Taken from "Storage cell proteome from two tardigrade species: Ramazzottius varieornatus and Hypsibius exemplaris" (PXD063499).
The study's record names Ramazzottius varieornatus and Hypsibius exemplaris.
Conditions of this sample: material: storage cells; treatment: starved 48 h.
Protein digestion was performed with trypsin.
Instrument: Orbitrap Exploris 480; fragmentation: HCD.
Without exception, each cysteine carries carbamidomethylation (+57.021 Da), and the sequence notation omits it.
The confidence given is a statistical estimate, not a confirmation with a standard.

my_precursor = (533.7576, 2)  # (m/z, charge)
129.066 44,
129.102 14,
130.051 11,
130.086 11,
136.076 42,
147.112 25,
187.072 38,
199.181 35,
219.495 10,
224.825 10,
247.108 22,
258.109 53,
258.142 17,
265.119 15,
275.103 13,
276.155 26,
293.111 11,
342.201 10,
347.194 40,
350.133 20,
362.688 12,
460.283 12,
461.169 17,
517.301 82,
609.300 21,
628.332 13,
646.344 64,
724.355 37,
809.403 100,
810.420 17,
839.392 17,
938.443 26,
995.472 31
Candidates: {"AGEYEGLAEK": "99%"}
Mods: none
Chemical formula: C46H71N11O18
Theoretical neutral mass: 1065.4979 Da
Matched intensity: 76%
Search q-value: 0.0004
Protein: Formimidoyltransferase-cyclodeaminase (BV898_10688, A0A1W0WJ66)
Order not shown by the fragments: none
Fragment matches:
129.066 44 [b2],
129.102 14 [y1-H2O],
130.051 11 [unassigned],
130.086 11 [y1-NH3],
136.076 42 [immonium Y],
147.112 25 [y1],
187.072 38 [internal GE],
199.181 35 [unassigned],
219.495 10 [unassigned],
224.825 10 [unassigned],
247.108 22 [unassigned],
258.109 53 [b3],
258.142 17 [y2-H2O],
265.119 15 [internal EY-CO],
275.103 13 [internal EY-H2O],
276.155 26 [y2],
293.111 11 [internal EY],
342.201 10 [unassigned],
347.194 40 [y3],
350.133 20 [internal GEY],
362.688 12 [unassigned],
460.283 12 [y4],
461.169 17 [unassigned],
517.301 82 [y5],
609.300 21 [unassigned],
628.332 13 [y6-H2O],
646.344 64 [y6],
724.355 37 [unassigned],
809.403 100 [y7],
810.420 17 [unassigned],
839.392 17 [unassigned],
938.443 26 [y8],
995.472 31 [y9]